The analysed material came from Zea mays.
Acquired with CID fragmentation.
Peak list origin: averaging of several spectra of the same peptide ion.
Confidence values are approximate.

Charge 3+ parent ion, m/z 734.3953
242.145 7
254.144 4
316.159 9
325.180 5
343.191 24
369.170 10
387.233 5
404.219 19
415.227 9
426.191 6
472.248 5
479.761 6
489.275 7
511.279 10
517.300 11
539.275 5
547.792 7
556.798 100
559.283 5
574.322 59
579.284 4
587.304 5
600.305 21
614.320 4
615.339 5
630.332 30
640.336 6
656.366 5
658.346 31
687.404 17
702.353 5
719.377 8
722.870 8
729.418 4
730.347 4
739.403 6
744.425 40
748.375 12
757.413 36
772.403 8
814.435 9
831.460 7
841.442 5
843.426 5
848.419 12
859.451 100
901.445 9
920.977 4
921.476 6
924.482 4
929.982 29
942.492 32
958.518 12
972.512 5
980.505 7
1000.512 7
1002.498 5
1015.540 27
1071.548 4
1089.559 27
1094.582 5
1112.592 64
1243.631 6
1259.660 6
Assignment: AAVTPAFVGQFPGVN(deam)GLGISAAR, near certain, 99%
Modified residues: deamidation on N15
Calculated mass: 2200.1641 Da
Explained intensity: 88%
Backbone bonds with an ion: 16 of 22
Order not fixed by the main ion series: A1-V3, P5-A6, S20-R23
Ion assignments: 242.15 b3, 254.14 internal PGV, 316.16 internal PAF, 325.18 b4-18, 343.19 b4, 369.17 internal PGVN(deam), 404.22 y4, 415.23 internal PAFV, 426.19 internal PGVN(deam)G, 472.25 internal PAFVG, 479.76 y10^2, 511.28 b6, 517.30 y5, 539.28 internal PGVN(deam)GL, 547.79 y12-18^2, 556.80 y12^2, 574.32 y6, 600.31 internal PAFVGQ, 630.33 y13^2, 640.34 b7-18, 658.35 b7, 687.40 y7, 722.87 y15^2, 729.42 a8, 739.40 b8-18, 744.43 y8, 757.41 b8, 772.40 y16^2, 814.44 b9, 841.44 y9-18, 859.45 y9, 920.98 y19-18^2, 921.48 y19-17^2, 924.48 b10-18, 929.98 y19^2, 942.49 b10, 958.52 y10, 980.51 y20^2, 1015.54 y11, 1071.55 b11-18, 1089.56 b11, 1094.58 y12-18, 1112.59 y12, 1243.63 b13, 1259.66 y13